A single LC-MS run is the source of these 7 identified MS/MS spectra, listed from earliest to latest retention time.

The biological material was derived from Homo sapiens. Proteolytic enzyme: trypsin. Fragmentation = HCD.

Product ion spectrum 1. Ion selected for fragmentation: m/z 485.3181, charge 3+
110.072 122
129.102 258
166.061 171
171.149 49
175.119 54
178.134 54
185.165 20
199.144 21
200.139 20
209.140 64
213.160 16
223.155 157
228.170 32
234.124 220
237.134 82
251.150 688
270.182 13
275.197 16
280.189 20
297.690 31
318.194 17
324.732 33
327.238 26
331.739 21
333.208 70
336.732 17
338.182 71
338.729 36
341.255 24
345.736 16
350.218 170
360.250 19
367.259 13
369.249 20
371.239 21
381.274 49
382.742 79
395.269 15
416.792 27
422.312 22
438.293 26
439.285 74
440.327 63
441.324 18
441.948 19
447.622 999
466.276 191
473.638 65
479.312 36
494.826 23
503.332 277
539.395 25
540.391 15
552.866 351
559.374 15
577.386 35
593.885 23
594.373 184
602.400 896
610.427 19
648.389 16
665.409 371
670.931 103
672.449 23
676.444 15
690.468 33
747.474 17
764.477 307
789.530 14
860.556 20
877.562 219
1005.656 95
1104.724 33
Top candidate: LHVVKIVAKKYR 99%
Elemental formula: C69H120N20O14
Intensity explained: 82%
Organism: Homo sapiens
Measured neutral mass: 1452.932 Da
Peak annotations: 447.622 [y11³⁺] | 602.400 [y10²⁺] | 251.150 [b2] | 665.409 [y5] | 552.866 [y9²⁺] | 764.477 [y6] | 503.332 [y8²⁺] | 877.562 [y7] | 466.276 [y3] | 594.373 [y4] | 350.218 [b3] | 223.155 [a2] | 110.072 [imm H] | 670.931 [y11²⁺] | 1005.656 [y8] | 237.134 [int(HV)] | 382.742 [y6²⁺] | 439.285 [y7²⁺] | 338.182 [y2] | 333.208 [y5²⁺] | 209.140 [int(HV-CO)] | 175.119 [y1] | 171.149 [int(VV-CO)] | 479.312 [p-H2O³⁺] | 577.386 [b5] | 1104.724 [y9] | 690.468 [b6] | 228.170 [int(VK)] | 297.690 [y4²⁺] | 327.238 [int(VVK)] | 341.255 [int(VKI)] | 672.449 [b6-H2O] | 593.885 [y10-NH3²⁺] | 199.144 [int(VV)] | 200.139 [int(AK)] | 185.165 [int(IV-CO)] | 280.189 [b5-H2O²⁺] | 336.732 [b6-H2O²⁺] | 345.736 [b6²⁺] | 213.160 [int(IV)] | 648.389 [y5-NH3] | 559.374 [b5-H2O] | 395.269 [b7²⁺] | 789.530 [b7]

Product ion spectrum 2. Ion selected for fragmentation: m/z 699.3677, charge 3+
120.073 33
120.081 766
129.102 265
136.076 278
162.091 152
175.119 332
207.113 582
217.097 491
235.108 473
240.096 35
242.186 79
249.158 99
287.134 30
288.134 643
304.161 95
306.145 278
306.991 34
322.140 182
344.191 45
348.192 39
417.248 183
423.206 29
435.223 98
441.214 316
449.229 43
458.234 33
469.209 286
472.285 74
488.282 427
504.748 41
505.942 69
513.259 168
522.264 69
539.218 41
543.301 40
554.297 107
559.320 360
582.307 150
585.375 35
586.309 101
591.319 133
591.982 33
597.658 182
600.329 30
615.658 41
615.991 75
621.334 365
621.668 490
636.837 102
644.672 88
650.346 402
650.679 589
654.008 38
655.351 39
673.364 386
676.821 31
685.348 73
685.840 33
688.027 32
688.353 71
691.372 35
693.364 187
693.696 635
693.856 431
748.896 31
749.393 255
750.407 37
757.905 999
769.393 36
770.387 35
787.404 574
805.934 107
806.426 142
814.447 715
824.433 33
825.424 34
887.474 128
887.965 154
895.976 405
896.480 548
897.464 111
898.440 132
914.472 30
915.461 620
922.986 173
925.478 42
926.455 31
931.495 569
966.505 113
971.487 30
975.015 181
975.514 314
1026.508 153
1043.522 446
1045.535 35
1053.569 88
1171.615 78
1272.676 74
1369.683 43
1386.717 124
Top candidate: FSAYIKNTKQQNNAALER 99%
Elemental formula: C91H146N28O29
Intensity explained: 91%
Organism: Homo sapiens
Measured neutral mass: 2095.081 Da
Peak annotations: 757.905 [y13²⁺] | 120.081 [imm F] | 814.447 [y14²⁺] | 288.134 [b3-H2O] | 693.696 [p-NH3³⁺] | 915.461 [y8] | 650.679 [y17³⁺ 13C] | 207.113 [a2] | 787.404 [y7] | 931.495 [y16²⁺] | 896.480 [y15²⁺ 13C] | 217.097 [b2-H2O] | 621.668 [y16³⁺ 13C] | 235.108 [b2] | 1043.522 [y9] | 693.856 [y12²⁺] | 488.282 [y4] | 895.976 [y15²⁺] | 650.346 [y17³⁺] | 673.364 [y6] | 621.334 [y16³⁺] | 559.320 [y5] | 175.119 [y1] | 441.214 [a4] | 975.514 [y17²⁺ 13C] | 469.209 [b4] | 136.076 [imm Y] | 306.145 [b3] | 749.393 [y13-NH3²⁺] | 693.364 [p-H2O³⁺] | 417.248 [y3] | 322.140 [int(SAY)] | 597.658 [y15³⁺] | 975.015 [y17²⁺] | 922.986 [y16-NH3²⁺] | 513.259 [y9-H2O²⁺] | 887.965 [b16-H2O²⁺] | 1026.508 [y9-NH3] | 582.307 [b10-H2O²⁺] | 806.426 [b7-H2O] | 591.319 [b10²⁺] | 898.440 [y8-NH3] | 887.474 [y15-NH3²⁺] | 1386.717 [y12] | 966.505 [y17-NH3²⁺] | 897.464 [y8-H2O] | 805.934 [y14-NH3²⁺] | 636.837 [y11²⁺] | 586.309 [y10²⁺] | 435.223 [int(SAYI)] | 304.161 [y2] | 1053.569 [b9] | 242.186 [int(IK)] | 1171.615 [y10] | 472.285 [int(KNTK)] | 1272.676 [y11] | 685.348 [y12-NH3²⁺] | 522.264 [y9²⁺] | 344.191 [int(KNT)] | 1369.683 [y12-NH3] | 449.229 [y8-H2O²⁺] | 925.478 [b8] | 655.351 [b11²⁺] | 348.192 [int(AYI)] | 769.393 [b13²⁺] | 770.387 [y7-NH3] | 824.433 [b7] | 458.234 [y8²⁺] | 748.896 [y13-H2O²⁺] | 287.134 [y2-NH3]

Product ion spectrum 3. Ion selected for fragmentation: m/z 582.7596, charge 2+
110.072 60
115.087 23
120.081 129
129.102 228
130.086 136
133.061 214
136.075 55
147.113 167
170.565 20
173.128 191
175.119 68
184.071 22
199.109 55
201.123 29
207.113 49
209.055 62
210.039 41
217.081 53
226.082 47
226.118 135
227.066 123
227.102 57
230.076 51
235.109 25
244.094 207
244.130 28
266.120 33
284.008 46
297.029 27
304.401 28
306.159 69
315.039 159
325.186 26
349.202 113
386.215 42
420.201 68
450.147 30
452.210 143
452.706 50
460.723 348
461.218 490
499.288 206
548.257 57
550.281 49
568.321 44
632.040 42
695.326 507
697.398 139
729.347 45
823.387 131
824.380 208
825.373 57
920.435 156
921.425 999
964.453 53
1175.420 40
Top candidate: DQPQ[Deamidated]FQNMR 99%
Elemental formula: C48H73N15O17S
Intensity explained: 49%
Organism: Homo sapiens
Measured neutral mass: 1163.505 Da
Peak annotations: 921.425 [y7] | 695.326 [y5] | 461.218 [y7²⁺] | 824.380 [y6] | 244.094 [b2] | 226.118 [int(QP)] | 120.081 [imm F] | 227.066 [b2-NH3] | 306.159 [y2] | 175.119 [y1] | 420.201 [y3] | 548.257 [y4] | 227.102 [int(PQ[Deamidated])] | 199.109 [int(PQ[Deamidated]-CO)] | 452.706 [y7-NH3²⁺] | 226.082 [b2-H2O] | 266.120 [y4-NH3²⁺]

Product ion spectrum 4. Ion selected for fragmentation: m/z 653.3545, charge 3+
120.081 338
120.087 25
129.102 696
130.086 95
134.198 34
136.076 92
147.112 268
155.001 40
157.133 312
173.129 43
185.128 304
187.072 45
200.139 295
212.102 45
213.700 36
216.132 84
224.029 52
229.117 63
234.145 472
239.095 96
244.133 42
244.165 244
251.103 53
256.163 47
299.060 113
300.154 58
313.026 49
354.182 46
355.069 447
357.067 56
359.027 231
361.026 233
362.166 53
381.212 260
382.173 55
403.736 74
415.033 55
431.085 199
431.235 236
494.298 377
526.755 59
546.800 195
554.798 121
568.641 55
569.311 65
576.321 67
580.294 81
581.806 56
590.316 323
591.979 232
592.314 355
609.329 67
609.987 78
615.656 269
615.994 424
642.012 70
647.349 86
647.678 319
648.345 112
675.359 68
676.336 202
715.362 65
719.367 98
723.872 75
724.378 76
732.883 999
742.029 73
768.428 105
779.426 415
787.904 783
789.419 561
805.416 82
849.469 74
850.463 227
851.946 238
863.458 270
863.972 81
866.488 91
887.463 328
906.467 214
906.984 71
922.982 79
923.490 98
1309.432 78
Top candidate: LAAKHRESNTAGIDIFSK 99%
Elemental formula: C85H140N26O27
Intensity explained: 69%
Organism: Homo sapiens
Measured neutral mass: 1957.042 Da
Peak annotations: 732.883 [b14²⁺] | 787.904 [y14²⁺] | 129.102 [y1-H2O] | 789.419 [b15²⁺] | 234.145 [y2] | 615.994 [y17³⁺ 13C] | 779.426 [y7] | 494.298 [y4] | 592.314 [y16³⁺ 13C] | 120.081 [imm F] | 887.463 [y16²⁺] | 590.316 [b11²⁺] | 647.678 [p-NH3³⁺] | 157.133 [a2] | 185.128 [b2] | 200.139 [int(AK)] | 615.656 [y17³⁺] | 147.112 [y1] | 381.212 [y3] | 851.946 [y15²⁺] | 591.979 [y16³⁺] | 850.463 [y8] | 906.467 [b17²⁺] | 554.798 [b10²⁺] | 719.367 [y13²⁺] | 923.490 [y17²⁺ 13C] | 130.086 [y1-NH3] | 647.349 [p-H2O³⁺] | 216.132 [y2-H2O] | 922.982 [y17²⁺] | 724.378 [b14-NH3²⁺] | 723.872 [b14-H2O²⁺] | 403.736 [b7²⁺] | 675.359 [b13²⁺] | 609.329 [y5] | 229.117 [int(ID)] | 581.806 [b11-NH3²⁺] | 256.163 [b3]

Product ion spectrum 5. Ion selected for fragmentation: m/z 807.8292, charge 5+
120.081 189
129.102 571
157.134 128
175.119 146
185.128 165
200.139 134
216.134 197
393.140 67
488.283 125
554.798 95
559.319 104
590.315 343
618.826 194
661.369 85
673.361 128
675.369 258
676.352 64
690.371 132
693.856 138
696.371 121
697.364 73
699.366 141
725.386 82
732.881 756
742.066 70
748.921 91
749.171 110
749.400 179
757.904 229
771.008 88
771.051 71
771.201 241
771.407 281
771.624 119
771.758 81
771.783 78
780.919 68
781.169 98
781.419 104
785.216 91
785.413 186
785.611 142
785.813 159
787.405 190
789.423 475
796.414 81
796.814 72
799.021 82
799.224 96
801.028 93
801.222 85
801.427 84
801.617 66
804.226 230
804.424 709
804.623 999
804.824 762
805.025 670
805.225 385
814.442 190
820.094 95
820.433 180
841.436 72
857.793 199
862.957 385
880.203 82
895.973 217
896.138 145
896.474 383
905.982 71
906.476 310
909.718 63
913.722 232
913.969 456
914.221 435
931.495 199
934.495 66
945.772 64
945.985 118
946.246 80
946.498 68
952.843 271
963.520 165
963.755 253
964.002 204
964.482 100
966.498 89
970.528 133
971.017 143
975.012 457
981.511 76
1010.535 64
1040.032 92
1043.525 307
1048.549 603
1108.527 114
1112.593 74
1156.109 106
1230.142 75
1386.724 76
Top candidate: LAAKHRESNTAGIDIFSKFSAYIKNTKQQNNAALER 99%
Elemental formula: C176H284N54O55
Intensity explained: 67%
Organism: Homo sapiens
Measured neutral mass: 4034.110 Da
Peak annotations: 804.623 [p-NH3⁵⁺ 13C] | 804.824 [p-NH3⁵⁺ 13C2] | 732.881 [b14²⁺] | 804.424 [p-NH3⁵⁺] | 805.025 [p-NH3⁵⁺ 13C3] | 1048.549 [y18²⁺] | 789.423 [b15²⁺] | 975.012 [y17²⁺] | 862.957 [b16²⁺] | 896.474 [y23³⁺ 13C] | 590.315 [b11²⁺] | 906.476 [b17²⁺] | 1043.525 [y9] | 952.843 [y25³⁺] | 675.369 [b13²⁺] | 804.226 [p-H2O⁵⁺] | 757.904 [y13²⁺] | 895.973 [y15²⁺] | 931.495 [y16²⁺] | 857.793 [y22³⁺] | 216.134 [int(SK)] | 618.826 [b12²⁺] | 814.442 [y14²⁺] | 787.405 [y7] | 120.081 [imm F] | 785.413 [y35⁵⁺ 13C] | 820.433 [y21³⁺ 13C] | 749.400 [y13-NH3²⁺] | 185.128 [b2] | 785.813 [y35⁵⁺ 13C3] | 175.119 [y1] | 896.138 [y23³⁺] | 785.611 [y35⁵⁺ 13C2] | 699.366 [y18³⁺] | 693.856 [y12²⁺] | 200.139 [int(AK)] | 970.528 [b18²⁺] | 157.134 [a2] | 673.361 [y6] | 488.283 [y4] | 696.371 [b19³⁺] | 1156.109 [y20²⁺] | 559.319 [y5] | 820.094 [y21³⁺] | 554.798 [b10²⁺] | 1040.032 [y18-NH3²⁺] | 785.216 [y35⁵⁺] | 966.498 [y17-NH3²⁺] | 771.008 [y34⁵⁺] | 725.386 [b20³⁺] | 1112.593 [y19²⁺] | 742.066 [y19³⁺]

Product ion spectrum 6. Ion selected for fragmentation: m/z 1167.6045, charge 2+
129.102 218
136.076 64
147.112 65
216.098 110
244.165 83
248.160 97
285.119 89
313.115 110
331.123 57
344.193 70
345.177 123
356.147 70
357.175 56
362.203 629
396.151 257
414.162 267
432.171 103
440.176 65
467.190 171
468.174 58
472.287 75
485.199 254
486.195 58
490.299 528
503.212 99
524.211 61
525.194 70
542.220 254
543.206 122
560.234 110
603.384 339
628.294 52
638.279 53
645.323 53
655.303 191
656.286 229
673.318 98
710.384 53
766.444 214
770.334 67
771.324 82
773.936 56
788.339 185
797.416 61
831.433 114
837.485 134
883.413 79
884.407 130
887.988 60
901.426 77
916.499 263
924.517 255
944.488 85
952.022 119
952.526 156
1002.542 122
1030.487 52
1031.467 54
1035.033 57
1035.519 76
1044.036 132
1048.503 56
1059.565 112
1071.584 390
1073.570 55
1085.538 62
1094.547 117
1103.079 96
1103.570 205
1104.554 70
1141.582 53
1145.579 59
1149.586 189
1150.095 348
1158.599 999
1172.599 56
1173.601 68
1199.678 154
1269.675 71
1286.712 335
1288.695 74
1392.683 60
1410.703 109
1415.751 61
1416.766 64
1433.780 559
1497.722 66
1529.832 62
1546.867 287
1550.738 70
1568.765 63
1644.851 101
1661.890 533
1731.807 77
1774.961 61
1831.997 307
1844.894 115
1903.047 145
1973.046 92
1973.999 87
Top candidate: ESNTAGIDIFSKFSAYIKNTK 99%
Elemental formula: C105H164N26O34
Intensity explained: 81%
Organism: Homo sapiens
Measured neutral mass: 2333.194 Da
Peak annotations: 1158.599 [p-H2O²⁺] | 362.203 [y3] | 1433.780 [y12] | 1661.890 [y14] | 490.299 [y4] | 1071.584 [y9] | 603.384 [y5] | 1286.712 [y11] | 1831.997 [y16] | 1546.867 [y13] | 414.162 [b4-H2O] | 916.499 [y16²⁺] | 924.517 [y8] | 485.199 [b5-H2O] | 542.220 [b6-H2O] | 656.286 [b7-NH3] | 129.102 [y1-H2O] | 766.444 [y6] | 655.303 [b7-H2O] | 788.339 [b8] | 952.526 [y17²⁺ 13C] | 1199.678 [y10] | 1903.047 [y17] | 837.485 [y7] | 1044.036 [b19²⁺] | 884.407 [b9-NH3] | 345.177 [y3-NH3] | 543.206 [b6-NH3] | 1002.542 [y18²⁺] | 952.022 [y17²⁺] | 1094.547 [b20²⁺] | 1844.894 [b17] | 1059.565 [y19²⁺] | 216.098 [int(NT)] | 560.234 [b6] | 313.115 [b3-H2O] | 1410.703 [b13] | 432.171 [b4] | 1644.851 [y14-NH3] | 503.212 [b5] | 673.318 [b7] | 248.160 [y2] | 1103.079 [y20²⁺] | 771.324 [b8-NH3] | 883.413 [b9-H2O] | 901.426 [b9] | 1731.807 [b16] | 1035.519 [b19-NH3²⁺] | 472.287 [y4-H2O] | 1269.675 [y11-NH3] | 344.193 [y3-H2O] | 1550.738 [b15-H2O] | 770.334 [b8-H2O] | 1497.722 [b14] | 147.112 [y1] | 1416.766 [y12-NH3] | 136.076 [imm Y] | 1568.765 [b15] | 1085.538 [b20-H2O²⁺] | 1529.832 [y13-NH3] | 1774.961 [y15] | 1415.751 [y12-H2O] | 1392.683 [b13-H2O] | 887.988 [y15²⁺] | 1035.033 [b19-H2O²⁺] | 331.123 [b3] | 1048.503 [b10] | 357.175 [int(AGID)] | 773.936 [y13²⁺] | 1031.467 [b10-NH3] | 645.323 [a7] | 1030.487 [b10-H2O]

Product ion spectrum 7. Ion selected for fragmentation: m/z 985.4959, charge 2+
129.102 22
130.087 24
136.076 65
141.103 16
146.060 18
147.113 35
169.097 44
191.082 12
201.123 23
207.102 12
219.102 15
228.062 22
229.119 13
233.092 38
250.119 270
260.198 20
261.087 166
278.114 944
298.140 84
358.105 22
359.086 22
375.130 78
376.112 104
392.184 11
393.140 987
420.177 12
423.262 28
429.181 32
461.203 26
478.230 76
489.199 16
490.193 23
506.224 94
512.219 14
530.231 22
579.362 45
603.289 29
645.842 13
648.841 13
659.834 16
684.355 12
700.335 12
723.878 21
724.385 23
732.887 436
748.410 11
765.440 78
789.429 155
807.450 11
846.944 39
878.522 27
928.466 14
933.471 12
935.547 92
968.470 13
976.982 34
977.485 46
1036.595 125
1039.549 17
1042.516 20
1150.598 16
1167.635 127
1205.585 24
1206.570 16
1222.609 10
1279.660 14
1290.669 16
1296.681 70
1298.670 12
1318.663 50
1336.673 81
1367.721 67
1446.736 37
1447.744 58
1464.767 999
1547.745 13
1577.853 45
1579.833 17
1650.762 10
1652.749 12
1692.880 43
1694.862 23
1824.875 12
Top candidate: NYDIPAEMTGLWRYLK 99%
Elemental formula: C91H136N22O25S
Intensity explained: 89%
Organism: Homo sapiens
Measured neutral mass: 1968.977 Da
Peak annotations: 1464.767 [y12] | 393.140 [b3] | 278.114 [b2] | 732.887 [y12²⁺] | 250.119 [a2] | 261.087 [b2-NH3] | 789.429 [y13²⁺] | 1167.635 [y9] | 1036.595 [y8] | 376.112 [b3-NH3] | 506.224 [b4] | 935.547 [y7] | 298.140 [int(PAE)] | 375.130 [b3-H2O] | 765.440 [y5] | 478.230 [a4] | 1296.681 [y10] | 1367.721 [y11] | 136.076 [imm Y] | 1447.744 [y12-NH3] | 977.485 [p-NH3²⁺ 13C] | 579.362 [y4] | 1577.853 [y13] | 169.097 [int(PA)] | 1692.880 [y14] | 846.944 [y14²⁺] | 147.113 [y1] | 976.982 [p-NH3²⁺] | 429.181 [int(PAEM)] | 423.262 [y3] | 878.522 [y6] | 130.087 [y1-NH3] | 201.123 [int(DI-CO)] | 724.385 [y12-H2O²⁺ 13C] | 530.231 [int(PAEMT)] | 129.102 [y1-H2O] | 723.878 [y12-H2O²⁺] | 260.198 [y2] | 489.199 [b4-NH3] | 141.103 [int(PA-CO)] | 1150.598 [y9-NH3] | 928.466 [y15²⁺] | 1279.660 [y10-NH3] | 229.119 [int(DI)] | 648.841 [y10²⁺] | 1547.745 [b13] | 684.355 [y11²⁺] | 392.184 [int(YDI)] | 748.410 [y5-NH3]